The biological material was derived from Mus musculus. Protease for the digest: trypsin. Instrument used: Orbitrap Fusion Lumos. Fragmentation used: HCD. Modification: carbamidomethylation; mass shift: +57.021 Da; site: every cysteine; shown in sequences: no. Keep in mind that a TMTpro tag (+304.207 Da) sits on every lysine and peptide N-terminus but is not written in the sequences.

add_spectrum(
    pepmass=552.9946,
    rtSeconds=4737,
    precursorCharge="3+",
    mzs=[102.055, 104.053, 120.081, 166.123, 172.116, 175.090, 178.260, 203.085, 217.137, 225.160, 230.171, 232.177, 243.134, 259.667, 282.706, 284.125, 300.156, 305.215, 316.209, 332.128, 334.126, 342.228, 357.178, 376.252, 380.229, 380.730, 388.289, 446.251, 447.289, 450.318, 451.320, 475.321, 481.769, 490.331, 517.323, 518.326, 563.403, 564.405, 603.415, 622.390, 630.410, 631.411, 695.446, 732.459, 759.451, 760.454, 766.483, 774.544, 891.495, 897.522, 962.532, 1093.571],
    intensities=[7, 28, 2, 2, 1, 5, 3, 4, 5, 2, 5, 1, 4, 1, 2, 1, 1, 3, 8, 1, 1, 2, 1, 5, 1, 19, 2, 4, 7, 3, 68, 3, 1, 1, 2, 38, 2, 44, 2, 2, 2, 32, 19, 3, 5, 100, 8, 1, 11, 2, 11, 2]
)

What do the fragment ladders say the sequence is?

Precursor (3+) at m/z 552.9946: neutral mass 1655.962 Da.

For the y series, read from the C-terminus and start from water plus a proton (19.018):
y1 451.320: +432.302 = K(+304.21)
y2 564.405: +113.085 = L/I
y3 695.446: +131.041 = M
y4 766.483: +71.037 = A
y5 897.522: +131.039 = M
MH+ - last y ion: 759.45 = an unassigned stretch

Here is the b series, read from the N-terminus and starting from a proton (1.007):
b1 376.252: +375.245 = A with the terminal +304.21
b2 447.289: +71.037 = A
b3 518.326: +71.037 = A
b4 631.411: +113.085 = L/I
b5 760.454: +129.043 = E
b6 891.495: +131.041 = M
b7 962.532: +71.037 = A
b8 1093.571: +131.039 = M
Gap between the last b ion and the whole peptide (MH+, less water): 545.39 = a gap that fits K(+304.21) + L/I (order open)

The peptide matched here is AAALEMAMIK; its mass is calculated as 1655.960 Da. Note that the steps do not separate L from I.

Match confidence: high
Peak identities: Imm-E at 102.055 | Imm-M at 104.053 | int MA-CO at 175.090 | int MA at 203.085 | int LE at 243.134 | y2^2 at 282.706 | whole tag at 305.215 | int EMA at 332.128 | int MAM at 334.126 | b1 at 376.252 | b2 at 447.289 | y1 at 451.320 | a3 at 490.331 | b3 at 518.326 | y2 at 564.405 | a4 at 603.415 | b4 at 631.411 | y3 at 695.446 | a5 at 732.459 | b5 at 760.454 | y4 at 766.483 | b6 at 891.495 | y5 at 897.522 | b7 at 962.532 | b8 at 1093.571